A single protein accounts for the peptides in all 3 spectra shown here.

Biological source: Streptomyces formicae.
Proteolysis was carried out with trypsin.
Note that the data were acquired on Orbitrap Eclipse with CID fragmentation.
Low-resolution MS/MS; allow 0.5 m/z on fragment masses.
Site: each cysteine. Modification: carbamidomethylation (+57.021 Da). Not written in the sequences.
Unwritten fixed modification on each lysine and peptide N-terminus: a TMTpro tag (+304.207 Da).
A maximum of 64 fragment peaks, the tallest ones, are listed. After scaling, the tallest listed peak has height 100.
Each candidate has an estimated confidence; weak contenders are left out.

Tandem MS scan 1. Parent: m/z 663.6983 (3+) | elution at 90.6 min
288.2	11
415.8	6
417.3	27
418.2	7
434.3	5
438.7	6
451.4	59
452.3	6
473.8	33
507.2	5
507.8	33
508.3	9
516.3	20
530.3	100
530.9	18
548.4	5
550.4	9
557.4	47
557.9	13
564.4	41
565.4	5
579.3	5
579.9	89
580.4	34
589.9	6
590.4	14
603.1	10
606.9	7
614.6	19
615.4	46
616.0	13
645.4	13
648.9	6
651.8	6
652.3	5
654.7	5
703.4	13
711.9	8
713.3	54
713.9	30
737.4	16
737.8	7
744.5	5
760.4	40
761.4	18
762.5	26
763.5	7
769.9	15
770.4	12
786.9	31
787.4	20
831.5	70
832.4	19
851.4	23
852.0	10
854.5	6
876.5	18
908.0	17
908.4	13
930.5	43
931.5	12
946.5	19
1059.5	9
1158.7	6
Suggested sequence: EVGLDQLVADEVELR (very high)
Peak annotations: 288.2 y2, 417.3 y3, 516.3 y4, 645.4 y5, 760.4 y6, 831.5 y7, 930.5 y8, 434.3 b1, 590.4 b3, 703.4 b4, 946.5 b6, 473.8 b6^2, 1059.5 b7, 530.3 b7^2, 1158.7 b8, 579.9 b8^2, 615.4 b9^2, 737.4 b11^2, 786.9 b12^2, 851.4 b13^2, 908.0 b14^2, 418.2 y3 M+1, 761.4 y6 M+1, 832.4 y7 M+1, 931.5 y8 M+1

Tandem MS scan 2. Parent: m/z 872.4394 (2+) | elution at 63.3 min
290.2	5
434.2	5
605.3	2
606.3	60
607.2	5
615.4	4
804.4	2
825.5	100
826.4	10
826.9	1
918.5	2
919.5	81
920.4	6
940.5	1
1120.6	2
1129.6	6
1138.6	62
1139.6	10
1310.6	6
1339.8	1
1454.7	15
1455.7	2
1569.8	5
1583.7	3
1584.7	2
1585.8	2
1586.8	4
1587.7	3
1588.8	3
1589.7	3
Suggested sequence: EGDPTDPLPIDDR (very high)
Peak annotations: 290.2 y2, 615.4 y5, 825.5 y7, 940.5 y8, 1138.6 y10, 1310.6 y12, 434.2 b1, 606.3 b3, 804.4 b5, 919.5 b6, 1129.6 b8, 1339.8 b10, 1454.7 b11, 1569.8 b12, 1120.6 y10-18, 607.2 b3 M+1, 826.4 y7 M+1, 920.4 b6 M+1, 1139.6 y10 M+1, 1455.7 b11 M+1

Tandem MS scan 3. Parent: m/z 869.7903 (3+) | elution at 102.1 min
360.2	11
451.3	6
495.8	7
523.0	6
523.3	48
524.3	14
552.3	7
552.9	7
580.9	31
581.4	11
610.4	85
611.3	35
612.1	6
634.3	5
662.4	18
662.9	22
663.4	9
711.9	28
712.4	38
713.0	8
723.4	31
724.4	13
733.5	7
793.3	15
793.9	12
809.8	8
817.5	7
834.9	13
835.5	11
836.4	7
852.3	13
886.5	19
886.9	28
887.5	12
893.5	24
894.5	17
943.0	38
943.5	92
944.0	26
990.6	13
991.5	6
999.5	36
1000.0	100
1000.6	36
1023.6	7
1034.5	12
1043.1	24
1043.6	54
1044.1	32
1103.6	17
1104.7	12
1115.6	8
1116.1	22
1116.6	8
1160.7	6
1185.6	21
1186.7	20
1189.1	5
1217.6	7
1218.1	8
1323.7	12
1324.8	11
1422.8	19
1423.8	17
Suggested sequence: TLDVEQIGYVYEGLLSYQGR (very high)
Peak annotations: 360.2 y3, 523.3 y4, 610.4 y5, 723.4 y6, 893.5 y8, 1185.6 y10, 634.3 b3, 733.5 b4, 495.8 b6^2, 1103.6 b7, 552.3 b7^2, 1160.7 b8, 580.9 b8^2, 1323.7 b9, 662.4 b9^2, 1422.8 b10, 711.9 b10^2, 793.3 b11^2, 886.9 b13^2, 943.5 b14^2, 1000.0 b15^2, 1043.6 b16^2, 1115.6 b17-18^2, 990.6 b6 or b15-18^2, 524.3 y4 M+1, 611.3 y5 M+1, 894.5 y8 M+1, 1104.7 b7 M+1, 1186.7 y10 M+1, 1324.8 b9 M+1, 1423.8 b10 M+1

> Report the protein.
site-specific DNA-methyltransferase (adenine-specific) (KY5_6035, A0A291QHY2).

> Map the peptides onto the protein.
EGDPTDPLPIDDR (413-425), TLDVEQIGYVYEGLLSYQGR (454-473), EVGLDQLVADEVELR (997-1011).

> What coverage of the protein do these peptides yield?
3% coverage, from 48 of 1407 residues.